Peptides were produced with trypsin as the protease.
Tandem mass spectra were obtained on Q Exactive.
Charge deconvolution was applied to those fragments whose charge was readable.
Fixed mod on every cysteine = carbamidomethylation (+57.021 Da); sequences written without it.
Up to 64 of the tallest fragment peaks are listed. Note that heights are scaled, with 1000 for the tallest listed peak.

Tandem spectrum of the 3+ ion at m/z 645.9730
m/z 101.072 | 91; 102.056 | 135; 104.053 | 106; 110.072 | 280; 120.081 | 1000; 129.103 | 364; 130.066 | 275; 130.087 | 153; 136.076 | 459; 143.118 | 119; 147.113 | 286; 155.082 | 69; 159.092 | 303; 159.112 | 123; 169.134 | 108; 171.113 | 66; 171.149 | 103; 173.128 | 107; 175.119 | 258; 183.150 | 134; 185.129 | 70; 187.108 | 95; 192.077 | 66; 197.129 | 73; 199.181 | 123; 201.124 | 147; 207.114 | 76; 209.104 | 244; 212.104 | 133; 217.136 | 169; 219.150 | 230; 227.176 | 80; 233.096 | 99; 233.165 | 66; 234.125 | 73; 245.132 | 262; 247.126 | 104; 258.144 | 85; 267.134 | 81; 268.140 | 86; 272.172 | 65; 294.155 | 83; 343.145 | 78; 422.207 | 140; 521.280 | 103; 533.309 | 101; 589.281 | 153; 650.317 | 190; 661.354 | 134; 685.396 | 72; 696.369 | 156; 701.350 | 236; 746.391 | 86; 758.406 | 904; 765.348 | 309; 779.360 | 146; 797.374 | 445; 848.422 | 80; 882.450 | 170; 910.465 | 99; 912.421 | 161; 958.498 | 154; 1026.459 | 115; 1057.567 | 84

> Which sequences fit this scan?
AHPFWTGINFDEVM[+15.9949]QK
ID confidence: high, 99%
Other possibilities: nothing close

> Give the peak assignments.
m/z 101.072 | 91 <imm(Q)>; 102.056 | 135 <imm(E)>; 104.053 | 106 <imm(M)>; 110.072 | 280 <imm(H)>; 120.081 | 1000 <imm(F)>; 129.103 | 364 <y(1)-H2O>; 130.066 | 275 <?>; 130.087 | 153 <y(1)-NH3>; 136.076 | 459 <?>; 143.118 | 119 <?>; 147.113 | 286 <y(1)>; 155.082 | 69 <?>; 159.092 | 303 <imm(W)>; 159.112 | 123 <?>; 169.134 | 108 <?>; 171.113 | 66 <?>; 171.149 | 103 <?>; 173.128 | 107 <?>; 175.119 | 258 <?>; 183.150 | 134 <?>; 185.129 | 70 <?>; 187.108 | 95 <?>; 192.077 | 66 <?>; 197.129 | 73 <?>; 199.181 | 123 <?>; 201.124 | 147 <?>; 207.114 | 76 <?>; 209.104 | 244 <b(2)>; 212.104 | 133 <?>; 217.136 | 169 <?>; 219.150 | 230 <?>; 227.176 | 80 <?>; 233.096 | 99 <?>; 233.165 | 66 <?>; 234.125 | 73 <?>; 245.132 | 262 <?>; 247.126 | 104 <?>; 258.144 | 85 <y(2)-NH3>; 267.134 | 81 <?>; 268.140 | 86 <?>; 272.172 | 65 <?>; 294.155 | 83 <?>; 343.145 | 78 <?>; 422.207 | 140 <y(3)>; 521.280 | 103 <y(4)>; 533.309 | 101 <?>; 589.281 | 153 <int PFWTG>; 650.317 | 190 <y(5)>; 661.354 | 134 <?>; 685.396 | 72 <?>; 696.369 | 156 <?>; 701.350 | 236 <y(6)-CH4SO>; 746.391 | 86 <?>; 758.406 | 904 <?>; 765.348 | 309 <y(6)>; 779.360 | 146 <b(7)-H2O>; 797.374 | 445 <b(7)>; 848.422 | 80 <y(7)-CH4SO>; 882.450 | 170 <?>; 910.465 | 99 <b(8)>; 912.421 | 161 <y(7)>; 958.498 | 154 <?>; 1026.459 | 115 <y(8)>; 1057.567 | 84 <?>